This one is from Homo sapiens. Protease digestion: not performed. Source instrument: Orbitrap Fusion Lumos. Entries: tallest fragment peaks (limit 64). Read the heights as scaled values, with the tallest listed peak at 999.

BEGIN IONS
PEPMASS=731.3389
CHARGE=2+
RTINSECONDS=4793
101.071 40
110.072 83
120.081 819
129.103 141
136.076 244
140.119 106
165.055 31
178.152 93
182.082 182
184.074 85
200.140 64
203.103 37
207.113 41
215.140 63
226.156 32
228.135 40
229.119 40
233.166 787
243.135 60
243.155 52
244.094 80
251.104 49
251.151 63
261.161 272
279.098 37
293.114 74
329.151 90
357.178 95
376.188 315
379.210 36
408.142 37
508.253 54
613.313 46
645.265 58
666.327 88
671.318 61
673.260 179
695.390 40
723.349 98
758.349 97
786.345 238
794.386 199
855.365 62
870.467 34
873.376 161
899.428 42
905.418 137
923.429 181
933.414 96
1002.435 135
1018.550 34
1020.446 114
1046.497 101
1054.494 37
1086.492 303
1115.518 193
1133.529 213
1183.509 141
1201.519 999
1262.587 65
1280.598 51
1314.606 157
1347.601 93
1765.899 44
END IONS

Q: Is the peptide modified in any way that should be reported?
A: No, there is none to report.

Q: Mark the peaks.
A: 182.08: y1, 329.15: y2, 666.33: y5, 723.35: y6, 794.39: y7, 923.43: y8, 1086.49: y9, 1201.52: y10, 1314.61: y11, 261.16: b2, 376.19: b3, 933.41: b8, 1046.50: b9, 1133.53: b10, 1280.60: b11, 905.42: y8-H2O, 1183.51: y10-H2O, 1115.52: b10-H2O, 1262.59: b11-H2O, 233.17: a2, 229.12: internal LD, 251.10: internal DY-CO, 251.15: internal HL, 279.10: internal DY, 293.11: internal YE, 379.21: internal AGHL, 408.14: internal DYE, 110.07: imm(H), 120.08: imm(F), 136.08: imm(Y)

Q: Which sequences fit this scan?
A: FLDYEAGHLSFY (prob. 0.99)

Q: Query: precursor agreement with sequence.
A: From the calculated m/z, 731.3379, an error of +1.4 ppm follows.

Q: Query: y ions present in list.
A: y1, y2, y5, y6, y7, y8, y9, y10 and y11.

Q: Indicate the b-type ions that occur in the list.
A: b2, b3, b8, b9, b10 and b11.

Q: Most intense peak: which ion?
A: m/z 1201.519: y10, the last 10 residues (DYEAGHLSFY), charge 1+.